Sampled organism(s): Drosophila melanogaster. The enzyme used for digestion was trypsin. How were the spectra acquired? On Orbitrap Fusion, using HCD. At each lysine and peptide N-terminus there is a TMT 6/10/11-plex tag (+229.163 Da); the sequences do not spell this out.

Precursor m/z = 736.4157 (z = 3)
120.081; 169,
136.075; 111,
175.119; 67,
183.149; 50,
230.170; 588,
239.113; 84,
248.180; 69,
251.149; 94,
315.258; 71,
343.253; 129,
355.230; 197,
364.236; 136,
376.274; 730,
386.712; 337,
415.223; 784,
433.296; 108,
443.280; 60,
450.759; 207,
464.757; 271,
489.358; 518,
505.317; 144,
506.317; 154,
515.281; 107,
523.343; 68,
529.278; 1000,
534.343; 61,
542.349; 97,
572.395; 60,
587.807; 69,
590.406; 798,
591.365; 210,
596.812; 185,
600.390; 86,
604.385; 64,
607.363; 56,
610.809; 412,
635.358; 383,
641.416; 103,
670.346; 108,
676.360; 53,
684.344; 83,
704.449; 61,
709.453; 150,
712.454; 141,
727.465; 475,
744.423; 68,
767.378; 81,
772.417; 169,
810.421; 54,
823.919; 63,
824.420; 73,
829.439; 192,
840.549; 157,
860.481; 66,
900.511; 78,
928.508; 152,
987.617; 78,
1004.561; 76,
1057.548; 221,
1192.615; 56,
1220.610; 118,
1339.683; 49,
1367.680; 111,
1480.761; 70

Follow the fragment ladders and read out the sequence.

Precursor m/z = 736.4157, charge = 3+, neutral mass = 2206.225 Da.

We read the y series from the C-terminus, starting from water plus a proton (19.018):
y1 376.274: +357.256 = K(+229.16)
y2 489.358: +113.084 = L/I
y3 590.406: +101.048 = T
y4 727.465: +137.059 = H
y5 840.549: +113.084 = L/I
y6 987.617: +147.068 = F
Beyond the last y ion, up to the whole peptide (MH+): 1219.62 = a gap (residues unknown)

b series | from N-terminus | start H+ (1.007):
b1 343.253: +342.246 = L/I with the terminal +229.16
b2 506.317: +163.064 = Y
b3 635.358: +129.041 = E
b4 772.417: +137.059 = H
b5 829.439: +57.022 = G
b6 928.508: +99.069 = V
b7 1057.548: +129.040 = E
b8 1220.610: +163.062 = Y
b9 1367.680: +147.070 = F
b10 1480.761: +113.081 = L/I

The assignment is LYEHGVEYFLHTIK, and calculation gives its mass as 2206.219 Da. Telling L from I takes more than these masses.

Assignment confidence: confident, 99%
Peaks accounted for:
  120.081 immonium F
  136.075 immonium Y
  230.170 intact tag
  239.113 int. HT
  251.149 int. LH
  315.258 a(1)
  343.253 b(1)
  355.230 y(4)-H2O²⁺
  364.236 y(4)²⁺
  376.274 y(1)
  386.712 b(4)²⁺
  415.223 b(5)²⁺
  464.757 b(6)²⁺
  489.358 y(2)
  506.317 b(2)
  529.278 b(7)²⁺
  572.395 y(3)-H2O
  590.406 y(3)
  607.363 a(3)
  610.809 b(8)²⁺
  635.358 b(3)
  684.344 b(9)²⁺
  709.453 y(4)-H2O
  727.465 y(4)
  744.423 a(4)
  772.417 b(4)
  829.439 b(5)
  840.549 y(5)
  900.511 a(6)
  928.508 b(6)
  987.617 y(6)
  1057.548 b(7)
  1192.615 a(8)
  1220.610 b(8)
  1339.683 a(9)
  1367.680 b(9)
  1480.761 b(10)